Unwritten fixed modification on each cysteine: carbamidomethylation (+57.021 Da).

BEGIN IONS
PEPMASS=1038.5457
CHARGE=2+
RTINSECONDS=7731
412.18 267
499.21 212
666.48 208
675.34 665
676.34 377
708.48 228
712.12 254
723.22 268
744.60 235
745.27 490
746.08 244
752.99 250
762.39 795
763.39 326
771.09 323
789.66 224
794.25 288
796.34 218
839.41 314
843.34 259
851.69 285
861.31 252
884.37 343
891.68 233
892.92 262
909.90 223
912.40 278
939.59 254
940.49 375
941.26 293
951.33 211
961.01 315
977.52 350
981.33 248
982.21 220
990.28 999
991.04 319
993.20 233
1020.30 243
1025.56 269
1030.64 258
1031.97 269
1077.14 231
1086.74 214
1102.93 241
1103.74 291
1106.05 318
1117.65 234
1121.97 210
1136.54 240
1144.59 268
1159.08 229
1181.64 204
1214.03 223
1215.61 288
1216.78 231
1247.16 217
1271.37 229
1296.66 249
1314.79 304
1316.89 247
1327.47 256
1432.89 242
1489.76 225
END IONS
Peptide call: QITIIDSPSFIVSPLNSSSA
ID confidence: low, 60%
Other possibilities: anything else, low, 40%
Observed mass: 2075.077 Da
Peak labels: y7 675.34 | y8 762.39 | y9 861.31 | b11 1215.61 | b12 1314.79 | y9-H2O 843.34 | y15-H2O 1489.76 | b6-H2O 666.48 | b12-H2O 1296.66 | y7 13C 676.34 | y8 13C 763.39 | b11 13C 1216.78

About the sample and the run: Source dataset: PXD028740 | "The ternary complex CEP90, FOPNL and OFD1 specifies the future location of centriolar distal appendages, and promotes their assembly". Source species: Homo sapiens. Conditions of this sample: strain: HEK293 Flp-In T-REx; material: centrosome-nucleus complexes; extract: streptavidin pull-down (BioID). The proteins were cleaved with trypsin. Setup: Orbitrap Fusion, CID. MS2 resolution: low (0.5 m/z tolerance).